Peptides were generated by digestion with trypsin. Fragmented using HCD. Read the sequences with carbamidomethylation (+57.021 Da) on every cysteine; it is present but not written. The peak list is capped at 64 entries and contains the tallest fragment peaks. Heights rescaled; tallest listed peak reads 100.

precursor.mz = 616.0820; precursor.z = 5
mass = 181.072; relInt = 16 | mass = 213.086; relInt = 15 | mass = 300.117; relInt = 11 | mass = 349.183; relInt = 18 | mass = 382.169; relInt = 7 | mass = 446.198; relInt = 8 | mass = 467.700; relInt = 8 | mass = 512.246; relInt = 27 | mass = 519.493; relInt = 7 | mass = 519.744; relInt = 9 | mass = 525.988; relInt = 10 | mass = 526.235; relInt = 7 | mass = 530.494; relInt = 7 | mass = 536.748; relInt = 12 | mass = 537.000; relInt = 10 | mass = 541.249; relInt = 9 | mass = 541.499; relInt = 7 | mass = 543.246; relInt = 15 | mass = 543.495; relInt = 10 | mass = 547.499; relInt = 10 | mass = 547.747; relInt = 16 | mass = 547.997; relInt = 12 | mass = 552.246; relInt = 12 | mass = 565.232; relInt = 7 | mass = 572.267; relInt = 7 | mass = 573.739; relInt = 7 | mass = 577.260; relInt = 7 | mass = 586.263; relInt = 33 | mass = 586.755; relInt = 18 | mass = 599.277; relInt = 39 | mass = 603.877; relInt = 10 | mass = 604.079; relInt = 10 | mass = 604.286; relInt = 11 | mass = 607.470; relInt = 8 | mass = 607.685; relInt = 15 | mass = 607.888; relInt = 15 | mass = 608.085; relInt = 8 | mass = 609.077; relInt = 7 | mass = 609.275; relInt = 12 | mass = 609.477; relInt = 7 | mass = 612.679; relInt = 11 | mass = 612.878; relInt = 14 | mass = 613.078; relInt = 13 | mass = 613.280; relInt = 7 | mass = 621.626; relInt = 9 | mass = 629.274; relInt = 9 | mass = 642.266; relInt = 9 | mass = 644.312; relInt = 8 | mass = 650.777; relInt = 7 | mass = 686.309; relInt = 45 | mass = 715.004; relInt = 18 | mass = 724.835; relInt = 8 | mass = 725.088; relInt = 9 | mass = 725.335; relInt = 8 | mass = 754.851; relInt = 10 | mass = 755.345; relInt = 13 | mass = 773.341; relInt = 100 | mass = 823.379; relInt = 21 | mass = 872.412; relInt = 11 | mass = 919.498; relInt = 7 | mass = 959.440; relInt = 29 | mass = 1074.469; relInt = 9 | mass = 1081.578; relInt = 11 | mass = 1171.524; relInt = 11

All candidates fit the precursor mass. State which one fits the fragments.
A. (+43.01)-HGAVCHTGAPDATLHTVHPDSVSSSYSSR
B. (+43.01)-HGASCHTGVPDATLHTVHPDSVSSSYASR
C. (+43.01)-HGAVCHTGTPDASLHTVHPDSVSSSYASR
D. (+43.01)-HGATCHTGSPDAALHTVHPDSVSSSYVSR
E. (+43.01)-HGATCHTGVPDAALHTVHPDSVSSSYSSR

Final answer: A, (+43.01)-HGAVCHTGAPDATLHTVHPDSVSSSYSSR.

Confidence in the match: very high
Assigned peaks: 773.341 -> y7, 686.309 -> y6, 599.277 -> y5, 586.263 -> y11++, 959.440 -> y9, 512.246 -> y4, 823.379 -> y15++, 349.183 -> y3, 715.004 -> y20+++, 181.072 -> b1, 213.086 -> int PD, 612.878 -> precursor-NH3^5 iso1, 613.078 -> precursor-NH3^5 iso2, 872.412 -> y8, 1171.524 -> y11, 300.117 -> int PDS, 612.679 -> precursor-NH3^5, 754.851 -> y14++, 1074.469 -> y10, 644.312 -> y18+++, 467.700 -> b9++, 613.280 -> precursor-NH3^5 iso3, 573.739 -> b11++, 577.260 -> y11-H2O++, 650.777 -> b13-H2O++